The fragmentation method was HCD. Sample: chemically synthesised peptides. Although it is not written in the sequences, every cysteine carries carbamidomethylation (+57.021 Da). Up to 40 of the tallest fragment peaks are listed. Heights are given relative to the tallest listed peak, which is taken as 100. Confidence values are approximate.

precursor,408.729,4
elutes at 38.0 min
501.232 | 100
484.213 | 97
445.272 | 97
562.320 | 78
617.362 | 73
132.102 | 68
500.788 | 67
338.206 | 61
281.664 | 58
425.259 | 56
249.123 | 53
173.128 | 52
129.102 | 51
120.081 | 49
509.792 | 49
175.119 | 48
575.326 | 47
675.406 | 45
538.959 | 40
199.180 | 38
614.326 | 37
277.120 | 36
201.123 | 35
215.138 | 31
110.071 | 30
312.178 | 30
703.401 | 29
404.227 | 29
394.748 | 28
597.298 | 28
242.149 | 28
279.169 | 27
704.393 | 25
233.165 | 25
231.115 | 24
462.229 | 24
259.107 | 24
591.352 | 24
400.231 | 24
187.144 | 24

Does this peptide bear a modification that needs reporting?
No, none.

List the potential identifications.
QRTDLETLLHLHR
Est. probability: 99%

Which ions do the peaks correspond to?
- y(1), 175.119
- y(2), 312.178
- y(3), 425.259
- y(4), 562.320
- y(4)²⁺, 281.664
- y(5), 675.406
- y(5)²⁺, 338.206
- y(6)²⁺, 394.748
- y(7)²⁺, 445.272
- y(8)²⁺, 509.792
- b(5), 614.326
- y(8)-H2O²⁺, 500.788
- b(4)-NH3, 484.213
- b(5)-NH3, 597.298
- precursor-H2O⁴⁺, 404.227
- TL-CO internal, 187.144
- TL internal, 215.138
- imm. H, 110.071

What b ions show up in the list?
b5.

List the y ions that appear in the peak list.
y1, y2, y3, y4, y5, y6, y7 and y8.

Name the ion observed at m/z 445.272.
It is y(7)²⁺ at m/z 445.272: the last 7 residues (TLLHLHR), charge 2+.